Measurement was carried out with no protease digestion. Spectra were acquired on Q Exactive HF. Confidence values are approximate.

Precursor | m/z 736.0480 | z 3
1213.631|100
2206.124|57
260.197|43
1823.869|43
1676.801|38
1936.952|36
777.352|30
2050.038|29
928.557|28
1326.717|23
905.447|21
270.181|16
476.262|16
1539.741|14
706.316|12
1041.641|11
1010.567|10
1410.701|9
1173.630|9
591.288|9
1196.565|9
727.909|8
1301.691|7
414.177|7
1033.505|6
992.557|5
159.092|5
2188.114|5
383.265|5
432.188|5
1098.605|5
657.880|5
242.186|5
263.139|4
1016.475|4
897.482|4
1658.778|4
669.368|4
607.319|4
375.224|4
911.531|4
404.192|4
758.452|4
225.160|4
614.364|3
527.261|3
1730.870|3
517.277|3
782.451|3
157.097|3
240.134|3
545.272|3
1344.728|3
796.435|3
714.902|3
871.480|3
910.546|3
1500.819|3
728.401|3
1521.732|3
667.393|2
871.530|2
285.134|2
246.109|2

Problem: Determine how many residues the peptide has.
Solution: The peptide has 19 residues.

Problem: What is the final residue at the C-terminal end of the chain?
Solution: Phenylalanine, written F.

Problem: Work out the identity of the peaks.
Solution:
- y2, 263.139
- y4, 476.262
- y5, 591.288
- y6, 706.316
- y7, 777.352
- y8, 905.447
- y9, 1033.505
- y10, 1196.565
- y12, 1410.701
- y13, 1539.741
- y14, 1676.801
- y15, 1823.869
- y16, 1936.952
- y17, 2050.038
- b2, 157.097
- b3, 270.181
- b4, 383.265
- b6, 667.393
- b7, 796.435
- b8, 897.482
- b9, 1010.567
- b10, 1173.630
- b11, 1301.691
- b13, 1500.819
- b15, 1730.870
- y9-NH3, 1016.475
- y13-H2O, 1521.732
- y14-H2O, 1658.778
- b9-H2O, 992.557
- a3, 242.186
- precursor, 2206.124
- internal FH, 285.134
- internal FHE, 414.177
- internal LFHE, 527.261

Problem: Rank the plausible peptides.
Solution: GVILFHETLYQKADDGRPF, 0.99
Probably mixed in: TGSWIGLRNLDLK (2+), giving b3 246.109, y2 260.197, y3 375.224, b4 432.188, b5 545.272, y6 758.452, b8 871.480, y7 871.530, y8 928.557, y9 1041.641, b10 1098.605, b11 1213.631, b12 1326.717